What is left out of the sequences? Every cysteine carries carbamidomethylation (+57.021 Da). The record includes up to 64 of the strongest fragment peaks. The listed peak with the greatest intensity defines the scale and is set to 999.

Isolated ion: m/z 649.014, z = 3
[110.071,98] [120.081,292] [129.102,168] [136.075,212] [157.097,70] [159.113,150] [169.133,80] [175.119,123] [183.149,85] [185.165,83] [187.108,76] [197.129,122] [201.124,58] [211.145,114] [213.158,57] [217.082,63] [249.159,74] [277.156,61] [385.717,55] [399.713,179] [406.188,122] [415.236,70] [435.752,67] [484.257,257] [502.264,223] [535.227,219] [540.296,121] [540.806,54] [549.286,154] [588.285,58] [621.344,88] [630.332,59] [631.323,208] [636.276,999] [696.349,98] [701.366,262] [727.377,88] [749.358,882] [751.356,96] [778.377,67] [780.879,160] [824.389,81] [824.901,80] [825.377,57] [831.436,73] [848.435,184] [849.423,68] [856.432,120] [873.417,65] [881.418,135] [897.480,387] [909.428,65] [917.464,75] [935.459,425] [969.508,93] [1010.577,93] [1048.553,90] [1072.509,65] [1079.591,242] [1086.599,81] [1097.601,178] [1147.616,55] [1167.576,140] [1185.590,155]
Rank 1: LKECVAPVLSVLTECAR (confidence 0.99)
Modified residues: only the fixed ones
Molecular formula: C83H145N23O26S2
Calculated mass: 1944.0173 Da
Backbone bonds with an ion: 11 of 16
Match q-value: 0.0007
Protein: Chaperone Ric-8A (Ric8a, Q80ZG1)
Residues whose order the peaks leave open: L1-V5, C15-A16
Ion assignments: [(159.113, "int SV-CO"), (169.133, "int PV-CO"), (175.119, "y1"), (185.165, "int VL-CO"), (187.108, "int SV"), (197.129, "int PV"), (201.124, "int LS"), (213.158, "int VL"), (399.713, "b7^2"), (406.188, "y3"), (535.227, "y4"), (540.296, "b10-H2O^2"), (630.332, "b5"), (636.276, "y5"), (701.366, "b6"), (749.358, "y6"), (848.435, "y7"), (897.480, "b8"), (917.464, "y8-H2O"), (935.459, "y8"), (1010.577, "b9"), (1048.553, "y9"), (1079.591, "b10-H2O"), (1097.601, "b10"), (1147.616, "y10")]

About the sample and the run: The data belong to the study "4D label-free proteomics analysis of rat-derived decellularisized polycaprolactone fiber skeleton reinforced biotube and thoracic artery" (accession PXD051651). Taxon: Rattus norvegicus. Sample conditions: material: decellularized polycaprolactone fiber reinforced biotube. Proteins were digested with trypsin. Precursors were fragmented using HCD; instrument: Orbitrap Fusion.